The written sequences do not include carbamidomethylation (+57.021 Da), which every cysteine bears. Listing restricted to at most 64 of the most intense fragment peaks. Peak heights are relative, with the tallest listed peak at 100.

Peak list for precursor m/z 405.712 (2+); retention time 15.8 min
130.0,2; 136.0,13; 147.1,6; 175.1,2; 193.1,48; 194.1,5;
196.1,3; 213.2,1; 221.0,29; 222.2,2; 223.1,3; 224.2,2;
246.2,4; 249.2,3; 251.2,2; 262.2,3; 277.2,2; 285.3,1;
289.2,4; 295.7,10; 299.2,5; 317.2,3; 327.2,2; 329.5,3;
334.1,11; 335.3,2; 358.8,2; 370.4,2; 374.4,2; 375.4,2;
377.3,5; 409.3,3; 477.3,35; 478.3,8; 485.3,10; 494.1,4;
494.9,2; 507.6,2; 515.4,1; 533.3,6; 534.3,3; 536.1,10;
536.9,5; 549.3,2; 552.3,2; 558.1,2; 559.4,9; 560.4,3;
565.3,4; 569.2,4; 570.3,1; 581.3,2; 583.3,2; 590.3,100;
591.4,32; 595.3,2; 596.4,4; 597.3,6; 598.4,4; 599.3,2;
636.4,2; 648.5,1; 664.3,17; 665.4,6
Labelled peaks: 147.1 y1; 246.2 y2; 317.2 y3; 477.3 y4; 590.3 y5; 295.7 y5(2+); 221.0 b2; 334.1 b3; 494.1 b4; 565.3 b5; 664.3 b6; 130.0 y1-17; 299.2 y3-18; 193.1 a2; 136.0 Imm-Y; 478.3 y4+i; 591.4 y5+i; 665.4 b6+i
Proposed peptide: GYLCAVK - confident, 99%
Molecular formula: C36H59N9O10S
Monoisotopic mass: 809.4106 Da
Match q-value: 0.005
Measured neutral mass: 809.409 Da
Order taken from the database: G1-Y2

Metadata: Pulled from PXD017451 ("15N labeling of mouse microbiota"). Sample details: organism: Mus musculus gut microbiota; material: stool; treatment: 15N-labelled diet; mixture: labelled sample plus unlabelled day 0 reference. Cleaved with trypsin. Instrument: LTQ Orbitrap Elite (fragmentation by CID). Fragments were measured at unit resolution, so match them within 0.5 m/z.